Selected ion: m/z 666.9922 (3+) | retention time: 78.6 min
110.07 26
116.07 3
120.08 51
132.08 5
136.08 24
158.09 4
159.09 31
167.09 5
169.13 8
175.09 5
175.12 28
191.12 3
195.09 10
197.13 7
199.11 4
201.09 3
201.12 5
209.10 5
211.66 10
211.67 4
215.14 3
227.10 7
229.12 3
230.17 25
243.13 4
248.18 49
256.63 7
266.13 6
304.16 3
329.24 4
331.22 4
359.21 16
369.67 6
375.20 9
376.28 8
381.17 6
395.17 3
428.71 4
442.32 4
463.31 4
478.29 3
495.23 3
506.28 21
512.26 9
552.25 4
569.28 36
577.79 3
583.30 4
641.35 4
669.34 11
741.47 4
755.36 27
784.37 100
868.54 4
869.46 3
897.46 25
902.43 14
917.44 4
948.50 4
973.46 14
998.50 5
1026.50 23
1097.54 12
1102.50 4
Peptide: [TMT6plex]-EFYDLEAFWGHAER, 0.99
Theoretical neutral mass: 1997.9475 Da | Bonds covered: 13 of 13 | Species: Synechococcus elongatus | Precursor neutral mass: 1997.955 Da | Residues whose order the peaks leave open: none
Assignments: 175.12 = y1; 304.16 = y2; 375.20 = y3; 512.26 = y4; 256.63 = y4^2; 569.28 = y5; 755.36 = y6; 902.43 = y7; 973.46 = y8; 1102.50 = y9; 359.21 = b1; 506.28 = b2; 669.34 = b3; 784.37 = b4; 897.46 = b5; 1026.50 = b6; 1097.54 = b7; 158.09 = y1-NH3; 495.23 = y4-NH3; 552.25 = y5-NH3; 369.67 = y6-NH3^2; 331.22 = a1; 478.29 = a2; 641.35 = a3; 869.46 = a5; 998.50 = a6; 167.09 = int GH-CO; 195.09 = int GH; 201.09 = int EA; 201.12 = int DL-CO; 209.10 = int HA; 215.14 = int LE-CO; 229.12 = int DL; 243.13 = int LE; 266.13 = int GHA; 381.17 = int WGH; 395.17 = int GHAE; 110.07 = immonium H; 120.08 = immonium F; 136.08 = immonium Y; 159.09 = immonium W; 230.17 = cleaved tag

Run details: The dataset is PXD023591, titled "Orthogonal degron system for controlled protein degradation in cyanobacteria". The sample is from Synechococcus elongatus PCC 7942 = FACHB-805. Sample details: strain: PCC 7942; method: TMT labelling, nanoLC-MS/MS Q Exactive HF-X, HCD DDA; mixed conditions: uninduced, 2 h induced, 4 h induced degron system (3 replicates each). Proteins were digested with trypsin.